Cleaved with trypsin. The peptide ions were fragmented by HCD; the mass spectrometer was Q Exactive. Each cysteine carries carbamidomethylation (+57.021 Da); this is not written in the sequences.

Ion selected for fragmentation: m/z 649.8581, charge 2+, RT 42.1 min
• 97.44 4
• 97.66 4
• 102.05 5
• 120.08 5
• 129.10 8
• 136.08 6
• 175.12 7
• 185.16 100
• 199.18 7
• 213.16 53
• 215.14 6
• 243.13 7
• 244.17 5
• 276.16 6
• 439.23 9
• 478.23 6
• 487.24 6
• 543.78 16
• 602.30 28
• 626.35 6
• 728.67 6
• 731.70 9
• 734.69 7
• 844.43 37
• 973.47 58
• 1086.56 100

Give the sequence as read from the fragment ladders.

At charge 2+, a precursor m/z of 649.8581 gives a neutral mass of 1297.702 Da.

The y ladder begins at 19.018 (water plus a proton) and is read from the C-terminus:
y1 175.12: +156.10 = R
y2 276.16: +101.04 = T
y3 439.23: +163.07 = Y
y4 602.30: +163.07 = Y
y? 844.43: +242.13 = maybe E + L/I, or K + N; order not shown
y? 973.47: +129.04 = E
y? 1086.56: +113.09 = L/I
Delta (MH+ - last y): 212.15 = maybe L/I + V; order not shown

These steps get as far as <gap 212.15>LE<gap 242.13>YYTR, leaving the gaps open. Read L as L or I.

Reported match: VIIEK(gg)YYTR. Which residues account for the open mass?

The gap of 212.15 is VI, calculated 212.152.
The gap of 242.13 is K(gg), calculated 242.138.
The whole peptide comes to 1297.703 Da, against 1297.702 measured.

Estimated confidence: 99%
Peak assignments:
m/z 102.05: immonium E
m/z 136.08: immonium Y
m/z 175.12: y(1)
m/z 185.16: a(2)
m/z 213.16: b(2)
m/z 215.14: internal-IE-CO
m/z 243.13: internal-IE
m/z 276.16: y(2)
m/z 439.23: y(3)
m/z 478.23: y(6)-H2O²⁺
m/z 487.24: y(6)²⁺
m/z 543.78: y(7)²⁺
m/z 602.30: y(4)
m/z 844.43: y(5)
m/z 973.47: y(6)
m/z 1086.56: y(7)